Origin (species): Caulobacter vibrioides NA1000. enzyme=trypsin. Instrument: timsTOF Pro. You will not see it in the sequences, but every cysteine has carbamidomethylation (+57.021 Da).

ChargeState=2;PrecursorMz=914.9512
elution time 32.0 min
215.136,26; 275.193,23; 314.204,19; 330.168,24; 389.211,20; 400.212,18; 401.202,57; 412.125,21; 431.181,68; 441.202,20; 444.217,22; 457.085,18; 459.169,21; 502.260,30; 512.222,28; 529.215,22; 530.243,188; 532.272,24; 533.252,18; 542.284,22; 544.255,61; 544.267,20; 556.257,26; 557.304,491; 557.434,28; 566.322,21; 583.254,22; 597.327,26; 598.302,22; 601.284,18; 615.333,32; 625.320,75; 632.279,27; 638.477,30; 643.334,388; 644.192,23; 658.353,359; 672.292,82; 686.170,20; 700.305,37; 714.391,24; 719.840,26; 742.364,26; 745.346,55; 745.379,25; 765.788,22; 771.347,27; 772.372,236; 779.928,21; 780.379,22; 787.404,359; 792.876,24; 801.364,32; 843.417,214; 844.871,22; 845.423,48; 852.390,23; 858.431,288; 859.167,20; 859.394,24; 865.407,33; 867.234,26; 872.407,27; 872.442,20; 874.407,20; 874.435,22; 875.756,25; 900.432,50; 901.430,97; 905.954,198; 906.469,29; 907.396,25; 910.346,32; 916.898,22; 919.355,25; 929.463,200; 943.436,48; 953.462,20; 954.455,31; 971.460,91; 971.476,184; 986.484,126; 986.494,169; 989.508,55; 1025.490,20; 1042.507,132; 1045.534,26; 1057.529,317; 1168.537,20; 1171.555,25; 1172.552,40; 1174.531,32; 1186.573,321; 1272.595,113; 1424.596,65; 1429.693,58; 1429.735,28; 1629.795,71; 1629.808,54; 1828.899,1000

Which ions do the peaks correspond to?
389.211 [y_3] | 557.304 [y_5] | 658.353 [y_6] | 787.404 [y_7] | 858.431 [y_8] | 929.463 [y_9] | 986.494 [y_10] | 1057.529 [y_11] | 1186.573 [y_12] | 865.407 [y_17^2] | 401.202 [b_4] | 530.243 [b_5] | 643.334 [b_6] | 772.372 [b_7] | 843.417 [b_8] | 900.432 [b_9] | 971.476 [b_10] | 1042.507 [b_11] | 1171.555 [b_12] | 1272.595 [b_13] | 1168.537 [y_12-18] | 625.320 [b_6-18] | 953.462 [b_10-18] | 615.333 [a_6] | 872.442 [a_9] | 905.954 [prec-18^2] | 1828.899 [prec] | 431.181 [int. TAEE]

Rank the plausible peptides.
{"VTAEEIEAGAAETPADVR": "99%"}

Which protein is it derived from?
Histidinol dehydrogenase (hisD, Q9A5V1), residues 67 to 84.

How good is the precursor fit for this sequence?
m/z (calc) = 914.9498; error = +1.5 ppm.